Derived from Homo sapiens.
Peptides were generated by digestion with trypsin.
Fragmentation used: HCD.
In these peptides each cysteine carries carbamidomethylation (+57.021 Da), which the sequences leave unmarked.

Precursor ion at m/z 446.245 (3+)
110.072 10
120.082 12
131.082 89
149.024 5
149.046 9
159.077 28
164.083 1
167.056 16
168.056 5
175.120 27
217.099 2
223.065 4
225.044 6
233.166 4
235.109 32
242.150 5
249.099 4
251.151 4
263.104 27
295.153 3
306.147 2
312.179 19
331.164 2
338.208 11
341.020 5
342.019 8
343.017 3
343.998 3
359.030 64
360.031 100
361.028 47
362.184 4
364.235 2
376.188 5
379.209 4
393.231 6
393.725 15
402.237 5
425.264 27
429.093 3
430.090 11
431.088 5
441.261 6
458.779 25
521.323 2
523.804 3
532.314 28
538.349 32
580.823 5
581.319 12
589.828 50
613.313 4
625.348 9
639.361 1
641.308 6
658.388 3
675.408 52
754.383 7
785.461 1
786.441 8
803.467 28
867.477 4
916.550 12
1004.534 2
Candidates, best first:
* SAN[Deamidated]FLQHLLHR (prob. 99%)
Mods: deamidation on N3
Intensity explained: 62%
Protein match: E3 ubiquitin-protein ligase RNF166 (RNF166, Q96A37)
Protein positions: 197-207
Taxon: Homo sapiens
Measured neutral mass: 1335.713 Da
Order not shown by the fragments: none
Fragment assignments:
110.07: immonium H
120.08: immonium F
131.08: a2+
159.08: b2+
175.12: y1+
235.11: internal N[Deamidated]F-CO
242.15: internal LQ
251.15: internal HL
263.10: internal N[Deamidated]F
295.15: y2-NH3+
312.18: y2+
338.21: y5++
364.24: internal HLL
376.19: internal N[Deamidated]FL
379.21: internal LQH
393.73: y6-NH3++
402.24: y6++
425.26: y3+
458.78: y7++
521.32: y4-NH3+
523.80: y8-NH3++
532.31: y8++
538.35: y4+
581.32: y9-NH3++
589.83: y9++
625.35: y10++
658.39: y5-NH3+
675.41: y5+
786.44: y6-NH3+
803.47: y6+
916.55: y7+